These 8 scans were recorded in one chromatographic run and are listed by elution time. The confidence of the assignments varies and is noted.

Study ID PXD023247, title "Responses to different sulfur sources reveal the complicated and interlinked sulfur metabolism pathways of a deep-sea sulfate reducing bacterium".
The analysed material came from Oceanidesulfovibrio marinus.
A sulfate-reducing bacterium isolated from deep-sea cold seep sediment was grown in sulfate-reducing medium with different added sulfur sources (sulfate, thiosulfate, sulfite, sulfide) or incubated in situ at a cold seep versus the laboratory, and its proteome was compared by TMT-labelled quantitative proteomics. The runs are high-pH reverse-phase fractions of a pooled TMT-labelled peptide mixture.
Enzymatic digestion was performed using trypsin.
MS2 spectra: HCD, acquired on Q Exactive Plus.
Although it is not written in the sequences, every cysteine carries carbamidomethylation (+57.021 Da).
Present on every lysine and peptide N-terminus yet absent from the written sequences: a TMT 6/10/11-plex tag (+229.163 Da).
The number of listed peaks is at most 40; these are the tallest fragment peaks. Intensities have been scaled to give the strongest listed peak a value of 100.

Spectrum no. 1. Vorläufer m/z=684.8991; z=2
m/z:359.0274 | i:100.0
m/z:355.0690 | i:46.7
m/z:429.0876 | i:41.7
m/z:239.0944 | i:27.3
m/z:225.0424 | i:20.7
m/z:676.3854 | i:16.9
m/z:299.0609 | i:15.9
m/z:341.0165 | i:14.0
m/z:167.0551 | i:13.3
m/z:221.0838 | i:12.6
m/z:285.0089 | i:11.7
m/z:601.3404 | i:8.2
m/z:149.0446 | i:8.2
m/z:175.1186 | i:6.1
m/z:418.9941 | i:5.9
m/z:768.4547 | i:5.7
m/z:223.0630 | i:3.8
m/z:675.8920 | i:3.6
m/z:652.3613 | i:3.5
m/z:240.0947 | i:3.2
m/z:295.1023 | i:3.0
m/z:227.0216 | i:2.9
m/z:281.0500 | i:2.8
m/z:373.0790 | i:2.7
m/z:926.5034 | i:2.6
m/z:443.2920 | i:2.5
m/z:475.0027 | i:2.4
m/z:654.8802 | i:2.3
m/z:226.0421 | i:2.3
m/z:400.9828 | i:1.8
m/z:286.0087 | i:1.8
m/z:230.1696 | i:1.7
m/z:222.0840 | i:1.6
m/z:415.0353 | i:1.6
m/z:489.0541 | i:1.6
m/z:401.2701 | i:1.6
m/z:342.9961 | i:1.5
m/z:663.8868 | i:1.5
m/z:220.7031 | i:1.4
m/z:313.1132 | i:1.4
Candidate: GRPLDQNLAR - 0.90
Interpreted peaks: p-NH3++ = 676.3854, y5 = 601.3404, y1 = 175.1186, b5 = 768.4547, p-H2O++ = 675.8920, y8 = 926.5034, b2 = 443.2920, whole tag = 230.1696

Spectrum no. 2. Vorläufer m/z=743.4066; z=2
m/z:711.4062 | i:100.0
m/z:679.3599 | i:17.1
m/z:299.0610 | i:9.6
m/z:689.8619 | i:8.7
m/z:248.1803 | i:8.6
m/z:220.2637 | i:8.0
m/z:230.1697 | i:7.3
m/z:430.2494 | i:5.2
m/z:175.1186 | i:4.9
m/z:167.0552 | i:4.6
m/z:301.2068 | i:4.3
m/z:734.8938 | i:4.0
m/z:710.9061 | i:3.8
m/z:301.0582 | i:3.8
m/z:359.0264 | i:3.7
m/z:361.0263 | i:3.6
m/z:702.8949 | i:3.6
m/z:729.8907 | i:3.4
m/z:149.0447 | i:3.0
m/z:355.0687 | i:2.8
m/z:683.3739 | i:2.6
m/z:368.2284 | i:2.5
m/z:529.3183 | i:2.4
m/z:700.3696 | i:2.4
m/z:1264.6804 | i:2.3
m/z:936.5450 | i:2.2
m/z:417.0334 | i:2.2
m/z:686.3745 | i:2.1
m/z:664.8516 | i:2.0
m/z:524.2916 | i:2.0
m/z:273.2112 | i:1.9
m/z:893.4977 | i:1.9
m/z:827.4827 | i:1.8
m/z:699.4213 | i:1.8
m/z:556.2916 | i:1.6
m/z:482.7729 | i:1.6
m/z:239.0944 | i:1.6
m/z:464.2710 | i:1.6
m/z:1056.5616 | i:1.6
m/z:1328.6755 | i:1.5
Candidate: AEVVAQHM[+15.9949]ISR - 0.90
Interpreted peaks: p-CH4SO++ = 711.4062, whole tag = 230.1697, b2 = 430.2494, y1 = 175.1186, b1 = 301.2068, p-NH3++ = 734.8938, b3 = 529.3183, a1 = 273.2112, y8-CH4SO = 893.4977, b6 = 827.4827, b5 = 699.4213, b8++ = 556.2916, b7++ = 482.7729, y9 = 1056.5616

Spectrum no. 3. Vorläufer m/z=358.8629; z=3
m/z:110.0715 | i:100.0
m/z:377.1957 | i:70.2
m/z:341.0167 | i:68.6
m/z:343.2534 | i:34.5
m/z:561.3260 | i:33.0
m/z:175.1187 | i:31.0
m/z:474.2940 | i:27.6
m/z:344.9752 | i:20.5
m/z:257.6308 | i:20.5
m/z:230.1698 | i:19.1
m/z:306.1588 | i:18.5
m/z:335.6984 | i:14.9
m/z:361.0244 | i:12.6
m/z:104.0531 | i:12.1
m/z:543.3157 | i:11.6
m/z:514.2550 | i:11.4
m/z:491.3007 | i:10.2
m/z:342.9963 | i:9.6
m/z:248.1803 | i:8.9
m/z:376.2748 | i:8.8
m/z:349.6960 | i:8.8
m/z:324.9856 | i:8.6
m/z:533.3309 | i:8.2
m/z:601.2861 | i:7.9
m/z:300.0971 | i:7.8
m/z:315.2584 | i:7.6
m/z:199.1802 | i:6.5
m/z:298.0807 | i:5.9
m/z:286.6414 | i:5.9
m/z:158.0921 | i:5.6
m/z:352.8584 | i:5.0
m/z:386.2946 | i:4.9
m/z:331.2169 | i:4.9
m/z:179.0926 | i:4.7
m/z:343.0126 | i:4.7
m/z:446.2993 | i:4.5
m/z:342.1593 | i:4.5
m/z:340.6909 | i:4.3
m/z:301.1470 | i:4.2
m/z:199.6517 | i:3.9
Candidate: LMSHAMR - 0.99
Interpreted peaks: immonium H = 110.0715, y3 = 377.1957, b1 = 343.2534, b3 = 561.3260, y1 = 175.1187, b2 = 474.2940, y4++ = 257.6308, whole tag = 230.1698, y2 = 306.1588, immonium M = 104.0531, b3-H2O = 543.3157, y4 = 514.2550, b4++ = 349.6960, a3 = 533.3309, y5 = 601.2861, a1 = 315.2584, y1-NH3 = 158.0921, p-H2O+++ = 352.8584, a2 = 446.2993, b4-H2O++ = 340.6909, y5++ = 301.1470

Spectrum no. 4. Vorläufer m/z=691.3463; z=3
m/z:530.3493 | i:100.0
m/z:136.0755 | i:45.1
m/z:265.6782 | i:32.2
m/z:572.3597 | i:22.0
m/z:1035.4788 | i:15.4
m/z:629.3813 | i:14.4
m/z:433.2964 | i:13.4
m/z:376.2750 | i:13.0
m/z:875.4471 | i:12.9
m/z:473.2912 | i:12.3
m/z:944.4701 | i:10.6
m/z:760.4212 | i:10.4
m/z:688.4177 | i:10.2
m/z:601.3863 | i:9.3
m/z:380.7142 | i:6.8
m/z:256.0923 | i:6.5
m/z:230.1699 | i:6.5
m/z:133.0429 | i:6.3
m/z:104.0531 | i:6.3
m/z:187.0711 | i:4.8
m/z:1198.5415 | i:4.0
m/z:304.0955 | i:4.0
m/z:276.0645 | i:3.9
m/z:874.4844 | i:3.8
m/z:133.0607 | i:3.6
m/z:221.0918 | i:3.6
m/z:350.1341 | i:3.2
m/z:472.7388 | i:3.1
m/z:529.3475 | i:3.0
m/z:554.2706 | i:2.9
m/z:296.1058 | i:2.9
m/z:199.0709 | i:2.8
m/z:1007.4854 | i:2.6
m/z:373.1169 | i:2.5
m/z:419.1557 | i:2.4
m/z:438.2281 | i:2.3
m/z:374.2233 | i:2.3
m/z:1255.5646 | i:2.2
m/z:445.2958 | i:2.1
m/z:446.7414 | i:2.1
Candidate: GSVVGMDCYGESAPGK - 0.99
Interpreted peaks: y3 = 530.3493, immonium Y = 136.0755, y3++ = 265.6782, b4 = 572.3597, b8 = 1035.4788, b5 = 629.3813, y2 = 433.2964, y1 = 376.2750, b7 = 875.4471, b3 = 473.2912, b6 = 760.4212, y5 = 688.4177, y4 = 601.3863, whole tag = 230.1699, immonium C(cam) = 133.0429, immonium M = 104.0531, int GE = 187.0711, b9 = 1198.5415, int GMD = 304.0955, int DC = 276.0645, y7 = 874.4844, int YG = 221.0918, int YGE = 350.1341, a8 = 1007.4854, b2 = 374.2233, b10 = 1255.5646, a3 = 445.2958

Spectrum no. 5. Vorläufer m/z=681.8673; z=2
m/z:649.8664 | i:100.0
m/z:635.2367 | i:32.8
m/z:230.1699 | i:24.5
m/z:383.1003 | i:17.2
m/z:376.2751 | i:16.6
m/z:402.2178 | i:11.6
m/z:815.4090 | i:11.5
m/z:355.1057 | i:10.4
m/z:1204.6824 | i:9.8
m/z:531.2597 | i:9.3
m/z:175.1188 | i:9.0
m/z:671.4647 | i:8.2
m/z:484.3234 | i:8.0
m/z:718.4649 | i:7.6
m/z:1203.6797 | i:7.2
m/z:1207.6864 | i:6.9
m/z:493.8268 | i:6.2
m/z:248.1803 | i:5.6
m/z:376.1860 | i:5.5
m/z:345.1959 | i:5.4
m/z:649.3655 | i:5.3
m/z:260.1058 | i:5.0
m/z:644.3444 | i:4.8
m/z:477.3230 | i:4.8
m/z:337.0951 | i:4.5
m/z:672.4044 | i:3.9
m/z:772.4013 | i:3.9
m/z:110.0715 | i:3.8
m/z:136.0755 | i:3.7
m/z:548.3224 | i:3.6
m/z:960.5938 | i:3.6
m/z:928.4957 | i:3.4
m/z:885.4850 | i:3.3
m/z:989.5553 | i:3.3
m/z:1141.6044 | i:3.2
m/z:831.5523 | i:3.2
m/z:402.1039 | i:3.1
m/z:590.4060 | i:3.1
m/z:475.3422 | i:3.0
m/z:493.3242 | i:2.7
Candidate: DQNLDIIM[+15.9949]R - 0.90
Interpreted peaks: p-CH4SO++ = 649.8664, whole tag = 230.1699, b5 = 815.4090, y1 = 175.1188, y4-CH4SO = 484.3234, b1 = 345.1959, y4 = 548.3224, b6 = 928.4957
Probable second peptide in the scan: GDEIGALTK/2 at m/z 681.41, with y1 = 376.2751, b2 = 402.2178, y2 = 477.3230, b3 = 531.2597, y3 = 590.4060, b4 = 644.3444, y5 = 718.4649, b6 = 772.4013, y6 = 831.5523, b7 = 885.4850, y7 = 960.5938

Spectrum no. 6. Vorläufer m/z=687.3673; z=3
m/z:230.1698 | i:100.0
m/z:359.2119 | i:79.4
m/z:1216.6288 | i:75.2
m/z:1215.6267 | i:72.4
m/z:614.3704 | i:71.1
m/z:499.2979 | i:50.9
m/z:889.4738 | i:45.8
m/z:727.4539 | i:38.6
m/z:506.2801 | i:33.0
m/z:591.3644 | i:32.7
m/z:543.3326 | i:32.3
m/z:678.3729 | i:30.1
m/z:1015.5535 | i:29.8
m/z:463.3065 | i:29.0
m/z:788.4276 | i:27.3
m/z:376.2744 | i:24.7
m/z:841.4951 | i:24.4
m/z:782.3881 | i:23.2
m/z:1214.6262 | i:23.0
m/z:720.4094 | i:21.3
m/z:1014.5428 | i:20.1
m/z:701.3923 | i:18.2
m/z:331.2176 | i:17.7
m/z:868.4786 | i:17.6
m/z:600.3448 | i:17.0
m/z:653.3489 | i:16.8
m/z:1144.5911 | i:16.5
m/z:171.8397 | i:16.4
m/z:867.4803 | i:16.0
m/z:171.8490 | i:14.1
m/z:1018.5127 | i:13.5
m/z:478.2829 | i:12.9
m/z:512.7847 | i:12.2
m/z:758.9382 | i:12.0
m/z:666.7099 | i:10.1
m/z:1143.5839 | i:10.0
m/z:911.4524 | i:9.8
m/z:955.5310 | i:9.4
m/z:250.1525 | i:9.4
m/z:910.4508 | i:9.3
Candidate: ELAALNNSETSTTPGGIR - 0.99
Interpreted peaks: whole tag = 230.1698, b1 = 359.2119, b4 = 614.3704, y5 = 499.2979, y9 = 889.4738, b5 = 727.4539, b3 = 543.3326, y8 = 788.4276, b6 = 841.4951, y7 = 701.3923, a1 = 331.2176, y6 = 600.3448, y10 = 1018.5127, b7 = 955.5310, y5++ = 250.1525
Probable second peptide in the scan: EFFEQSK/2 at m/z 686.88, with y1 = 376.2744, y2 = 463.3065, b2 = 506.2801, y3 = 591.3644, b3 = 653.3489, y4 = 720.4094, b4 = 782.3881, y5 = 867.4803, b5 = 910.4508, y6 = 1014.5428

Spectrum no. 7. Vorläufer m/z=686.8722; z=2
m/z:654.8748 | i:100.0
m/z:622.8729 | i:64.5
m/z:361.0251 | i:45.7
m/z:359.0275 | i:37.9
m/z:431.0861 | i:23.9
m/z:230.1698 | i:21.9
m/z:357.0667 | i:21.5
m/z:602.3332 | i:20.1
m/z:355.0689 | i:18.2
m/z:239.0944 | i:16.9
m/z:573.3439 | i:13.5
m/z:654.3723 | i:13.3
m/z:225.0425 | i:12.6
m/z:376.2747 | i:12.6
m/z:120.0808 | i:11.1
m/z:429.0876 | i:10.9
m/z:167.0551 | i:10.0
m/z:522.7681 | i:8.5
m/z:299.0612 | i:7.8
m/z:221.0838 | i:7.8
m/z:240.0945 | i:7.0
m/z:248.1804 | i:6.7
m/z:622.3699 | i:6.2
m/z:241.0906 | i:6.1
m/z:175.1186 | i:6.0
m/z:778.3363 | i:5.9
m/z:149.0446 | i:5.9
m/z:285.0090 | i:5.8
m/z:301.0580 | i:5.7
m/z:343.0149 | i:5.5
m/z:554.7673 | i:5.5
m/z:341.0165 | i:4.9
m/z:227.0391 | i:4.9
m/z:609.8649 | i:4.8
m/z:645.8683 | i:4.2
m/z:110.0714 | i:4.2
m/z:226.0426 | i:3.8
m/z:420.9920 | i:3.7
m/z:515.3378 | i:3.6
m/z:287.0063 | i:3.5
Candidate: SM[+15.9949]M[+15.9949]SWLK - 0.60
Interpreted peaks: p-CH4SO++ = 654.8748, whole tag = 230.1698, y1 = 376.2747

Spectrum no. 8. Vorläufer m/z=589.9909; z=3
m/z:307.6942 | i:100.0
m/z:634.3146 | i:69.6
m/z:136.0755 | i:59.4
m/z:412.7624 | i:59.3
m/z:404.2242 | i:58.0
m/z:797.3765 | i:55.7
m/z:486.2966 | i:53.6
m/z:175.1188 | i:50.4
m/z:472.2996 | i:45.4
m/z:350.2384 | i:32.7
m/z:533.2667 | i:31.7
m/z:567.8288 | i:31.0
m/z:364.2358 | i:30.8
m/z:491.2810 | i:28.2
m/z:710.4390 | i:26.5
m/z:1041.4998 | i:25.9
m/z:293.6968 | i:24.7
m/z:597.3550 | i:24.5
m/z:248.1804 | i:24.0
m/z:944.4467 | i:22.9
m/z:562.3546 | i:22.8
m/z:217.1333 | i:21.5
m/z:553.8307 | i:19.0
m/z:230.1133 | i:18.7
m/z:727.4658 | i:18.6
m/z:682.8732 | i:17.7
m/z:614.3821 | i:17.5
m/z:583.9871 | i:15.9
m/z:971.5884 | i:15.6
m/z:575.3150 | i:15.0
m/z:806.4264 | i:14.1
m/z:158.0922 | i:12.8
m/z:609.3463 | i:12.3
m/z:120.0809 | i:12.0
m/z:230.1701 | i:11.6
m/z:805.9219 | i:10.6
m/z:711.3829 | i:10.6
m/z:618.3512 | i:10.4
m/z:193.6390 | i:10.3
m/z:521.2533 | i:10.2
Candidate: RVELPFYTEGTAR - 0.99
Interpreted peaks: b3++ = 307.6942, y6 = 634.3146, immonium Y = 136.0755, b5++ = 412.7624, y4 = 404.2242, y7 = 797.3765, b6++ = 486.2966, y1 = 175.1188, y5 = 533.2667, b7++ = 567.8288, b4++ = 364.2358, b4-NH3 = 710.4390, y9 = 1041.4998, b3-NH3 = 597.3550, y8 = 944.4467, int GTA = 230.1133, b4 = 727.4658, b9++ = 682.8732, b3 = 614.3821, p-H2O+++ = 583.9871, b6 = 971.5884, y1-NH3 = 158.0922, b8-H2O++ = 609.3463, immonium F = 120.0809, whole tag = 230.1701, b10++ = 711.3829, b8++ = 618.3512, b1++ = 193.6390, y9++ = 521.2533